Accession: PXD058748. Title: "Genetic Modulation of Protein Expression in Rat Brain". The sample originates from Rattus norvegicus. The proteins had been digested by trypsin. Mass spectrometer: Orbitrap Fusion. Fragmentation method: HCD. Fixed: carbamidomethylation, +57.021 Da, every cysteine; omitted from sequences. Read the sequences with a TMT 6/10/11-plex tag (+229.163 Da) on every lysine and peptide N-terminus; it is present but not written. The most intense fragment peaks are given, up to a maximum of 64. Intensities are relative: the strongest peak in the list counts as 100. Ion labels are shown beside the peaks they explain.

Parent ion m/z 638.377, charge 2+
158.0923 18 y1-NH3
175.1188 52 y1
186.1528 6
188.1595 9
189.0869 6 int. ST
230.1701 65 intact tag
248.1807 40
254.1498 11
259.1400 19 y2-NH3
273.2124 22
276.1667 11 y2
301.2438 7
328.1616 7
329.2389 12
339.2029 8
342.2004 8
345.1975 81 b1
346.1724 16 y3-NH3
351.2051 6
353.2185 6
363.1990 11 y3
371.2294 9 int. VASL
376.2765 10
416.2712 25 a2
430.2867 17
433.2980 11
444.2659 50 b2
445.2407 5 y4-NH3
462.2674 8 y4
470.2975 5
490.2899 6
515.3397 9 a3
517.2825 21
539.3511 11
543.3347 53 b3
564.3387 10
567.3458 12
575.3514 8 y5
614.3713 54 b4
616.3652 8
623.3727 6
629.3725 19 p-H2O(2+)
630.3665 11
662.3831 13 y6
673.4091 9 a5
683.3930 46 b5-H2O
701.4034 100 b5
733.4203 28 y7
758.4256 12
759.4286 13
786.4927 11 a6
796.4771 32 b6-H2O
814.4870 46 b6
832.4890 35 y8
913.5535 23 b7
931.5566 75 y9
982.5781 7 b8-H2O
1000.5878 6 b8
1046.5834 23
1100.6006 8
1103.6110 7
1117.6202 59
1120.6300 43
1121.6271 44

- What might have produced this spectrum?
  DVVASLVSTR - almost certain, 99%

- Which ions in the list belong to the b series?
  b1, b2, b3, b4, b5, b6, b7 and b8.

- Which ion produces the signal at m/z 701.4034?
  The annotation at m/z 701.4034 is b5, which stands for the first 5 residues (DVVAS), charge 1+.

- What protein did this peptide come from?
  Neogenin (Neo1, P97603), residues 413 to 422.